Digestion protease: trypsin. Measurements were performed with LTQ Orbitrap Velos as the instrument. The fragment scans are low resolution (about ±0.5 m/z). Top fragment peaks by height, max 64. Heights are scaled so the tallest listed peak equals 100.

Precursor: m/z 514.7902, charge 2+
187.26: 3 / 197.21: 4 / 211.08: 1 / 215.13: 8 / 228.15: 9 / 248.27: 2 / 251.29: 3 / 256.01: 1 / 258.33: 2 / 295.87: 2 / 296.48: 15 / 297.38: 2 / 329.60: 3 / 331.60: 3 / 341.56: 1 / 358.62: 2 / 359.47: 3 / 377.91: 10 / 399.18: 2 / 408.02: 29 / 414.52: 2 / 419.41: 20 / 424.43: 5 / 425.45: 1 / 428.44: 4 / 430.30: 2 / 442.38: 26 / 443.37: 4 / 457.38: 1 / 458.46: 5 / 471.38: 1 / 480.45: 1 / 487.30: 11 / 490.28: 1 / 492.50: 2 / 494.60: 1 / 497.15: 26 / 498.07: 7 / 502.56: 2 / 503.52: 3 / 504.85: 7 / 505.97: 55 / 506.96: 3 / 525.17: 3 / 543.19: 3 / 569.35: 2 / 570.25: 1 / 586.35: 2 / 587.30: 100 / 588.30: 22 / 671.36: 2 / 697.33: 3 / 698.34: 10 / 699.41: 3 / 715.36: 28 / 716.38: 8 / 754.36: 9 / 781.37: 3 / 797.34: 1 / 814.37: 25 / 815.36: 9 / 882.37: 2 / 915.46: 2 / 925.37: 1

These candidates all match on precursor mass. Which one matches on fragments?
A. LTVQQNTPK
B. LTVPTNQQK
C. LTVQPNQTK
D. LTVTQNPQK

C - LTVQPNQTK. b and y ions matched in the spectrum: 11 for A, 9 for B, 13 for C and 10 for D.

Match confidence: near certain, 99%
Identified fragments:
187.26,a2
197.21,b2-H2O
215.13,b2
408.02,y7++
442.38,b4
443.37,b4 isotope
505.97,prec-H2O++
569.35,y5-H2O
587.30,y5
588.30,y5 isotope
697.33,y6-H2O
698.34,y6-NH3
699.41,y6-NH3 isotope
715.36,y6
716.38,y6 isotope
781.37,b7
814.37,y7
815.36,y7 isotope
882.37,b8